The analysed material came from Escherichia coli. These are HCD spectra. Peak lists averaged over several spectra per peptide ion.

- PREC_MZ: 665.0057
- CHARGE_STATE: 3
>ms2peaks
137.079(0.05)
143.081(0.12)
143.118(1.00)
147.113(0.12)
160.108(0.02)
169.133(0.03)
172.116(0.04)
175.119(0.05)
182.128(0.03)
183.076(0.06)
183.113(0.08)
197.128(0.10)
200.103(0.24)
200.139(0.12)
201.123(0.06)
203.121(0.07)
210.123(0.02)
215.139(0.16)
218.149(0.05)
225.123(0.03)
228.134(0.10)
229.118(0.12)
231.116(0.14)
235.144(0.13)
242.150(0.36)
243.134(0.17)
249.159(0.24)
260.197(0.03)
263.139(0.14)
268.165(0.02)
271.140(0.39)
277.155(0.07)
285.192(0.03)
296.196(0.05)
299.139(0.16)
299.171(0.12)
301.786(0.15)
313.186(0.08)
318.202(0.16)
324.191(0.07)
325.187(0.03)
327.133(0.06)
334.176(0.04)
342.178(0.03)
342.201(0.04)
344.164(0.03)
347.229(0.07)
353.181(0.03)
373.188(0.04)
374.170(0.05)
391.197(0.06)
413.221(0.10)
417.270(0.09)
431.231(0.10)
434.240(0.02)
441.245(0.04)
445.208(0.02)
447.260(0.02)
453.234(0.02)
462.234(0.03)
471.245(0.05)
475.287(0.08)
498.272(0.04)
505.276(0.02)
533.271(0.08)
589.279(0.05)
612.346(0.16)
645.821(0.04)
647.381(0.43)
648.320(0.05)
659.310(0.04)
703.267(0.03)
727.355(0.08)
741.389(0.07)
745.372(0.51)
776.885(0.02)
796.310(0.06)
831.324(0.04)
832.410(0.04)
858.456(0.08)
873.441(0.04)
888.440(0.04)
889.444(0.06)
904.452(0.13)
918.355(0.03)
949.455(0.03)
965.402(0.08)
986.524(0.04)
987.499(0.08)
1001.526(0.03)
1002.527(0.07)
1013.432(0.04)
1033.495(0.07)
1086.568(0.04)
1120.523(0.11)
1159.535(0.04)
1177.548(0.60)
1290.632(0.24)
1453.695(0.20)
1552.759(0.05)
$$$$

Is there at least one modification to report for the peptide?
No, nothing to report.

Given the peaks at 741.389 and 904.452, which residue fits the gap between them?
The separation is 163.063, consistent with tyrosine (Y) at residue mass 163.063.

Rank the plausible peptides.
AVAAQVYIGSEYEHQSIK (firm)

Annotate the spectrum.
143.118 = a2, 1177.548 = y10, 271.140 = AAQ internal, 242.150 = b3, 1290.632 = y11, 1453.695 = y12, 612.346 = y5, 904.452 = y7, 299.171 = AQV internal, 147.113 = y1, 1120.523 = y9, 727.355 = y12^2+, 313.186 = b4, 475.287 = y4, 741.389 = y6, 1033.495 = y8, 347.229 = y3, 391.197 = QVY internal, 589.279 = y10^2+, 1552.759 = y13, 1159.535 = y10-H2O, 334.176 = YIG internal, 645.821 = y11^2+, 441.245 = b5, 462.234 = AQVY internal, 285.192 = a4, 260.197 = y2, 776.885 = y13^2+

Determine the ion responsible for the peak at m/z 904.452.
m/z 904.452: y7, the last 7 residues (YEHQSIK), charge 1+.

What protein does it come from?
3-hydroxy-5-phosphonooxypentane-2,4-dione thiolase (lsrF, P76143), residues 137 to 154.

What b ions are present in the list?
b3, b4 and b5.